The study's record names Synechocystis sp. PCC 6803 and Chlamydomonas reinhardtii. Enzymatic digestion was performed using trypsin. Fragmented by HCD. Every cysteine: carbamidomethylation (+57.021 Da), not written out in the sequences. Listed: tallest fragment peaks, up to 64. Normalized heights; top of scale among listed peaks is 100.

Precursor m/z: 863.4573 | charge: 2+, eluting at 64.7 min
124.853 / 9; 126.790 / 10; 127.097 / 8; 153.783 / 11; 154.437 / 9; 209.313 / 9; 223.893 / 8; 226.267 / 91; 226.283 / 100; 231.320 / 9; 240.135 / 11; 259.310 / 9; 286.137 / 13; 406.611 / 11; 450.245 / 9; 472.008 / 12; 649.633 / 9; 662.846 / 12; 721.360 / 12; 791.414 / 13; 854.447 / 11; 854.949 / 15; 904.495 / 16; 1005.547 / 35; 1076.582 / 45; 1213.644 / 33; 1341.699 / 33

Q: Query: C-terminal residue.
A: Arginine, symbol R.

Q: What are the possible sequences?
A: EGVVQHATINNLAFGR
Confidence: near certain

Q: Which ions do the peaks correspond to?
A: 450.245 y4; 791.414 y7; 904.495 y8; 1005.547 y9; 1076.582 y10; 1213.644 y11; 1341.699 y12; 286.137 b3; 721.360 b7; 662.846 y12-NH3^2; 854.447 precursor-H2O^2; 854.949 precursor-NH3^2

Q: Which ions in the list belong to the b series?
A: b3 and b7.

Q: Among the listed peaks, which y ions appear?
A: y4, y7, y8, y9, y10, y11 and y12.